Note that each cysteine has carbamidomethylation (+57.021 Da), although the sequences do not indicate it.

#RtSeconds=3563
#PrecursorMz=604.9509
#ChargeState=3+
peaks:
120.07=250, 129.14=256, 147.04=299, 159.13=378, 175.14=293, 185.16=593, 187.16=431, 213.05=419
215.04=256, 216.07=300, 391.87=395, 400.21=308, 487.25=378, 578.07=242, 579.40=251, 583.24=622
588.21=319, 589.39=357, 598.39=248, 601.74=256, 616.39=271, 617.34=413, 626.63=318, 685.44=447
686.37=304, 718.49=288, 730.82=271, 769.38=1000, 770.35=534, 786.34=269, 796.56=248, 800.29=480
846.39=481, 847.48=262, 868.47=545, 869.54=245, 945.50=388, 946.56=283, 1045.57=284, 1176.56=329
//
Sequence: VCGHYTQVVWADSYK, 0.99
Mods: only the fixed ones
Calculated monoisotopic mass: 1811.8301 Da
Bond coverage: 7 of 14
Protein match: Glioma pathogenesis-related protein 1 (GLIPR1, P48060)
Organism: Homo sapiens
Residues whose order the peaks leave open: V1-Y5, A11-Y14
Fragment annotation: 769.38 -> y6+, 583.24 -> y5+, 868.47 -> y7+, 770.35 -> y6+ 13C, 846.39 -> b7+, 617.34 -> b5+, 945.50 -> b8+, 159.13 -> Imm-W, 147.04 -> y1+, 718.49 -> b6+, 946.56 -> b8+ 13C, 847.48 -> b7+ 13C, 129.14 -> y1-H2O+, 869.54 -> y7+ 13C

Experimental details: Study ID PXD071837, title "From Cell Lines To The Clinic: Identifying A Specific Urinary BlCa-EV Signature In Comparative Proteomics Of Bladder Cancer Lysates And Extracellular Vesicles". The specimen is from Homo sapiens. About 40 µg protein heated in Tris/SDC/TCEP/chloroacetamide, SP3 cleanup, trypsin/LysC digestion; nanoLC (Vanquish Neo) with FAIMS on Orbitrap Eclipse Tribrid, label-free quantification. The proteins underwent trypsin digestion. Mass spectrometer: Orbitrap Eclipse. Fragmentation method: HCD. Fragment m/z values are accurate only to about 0.5.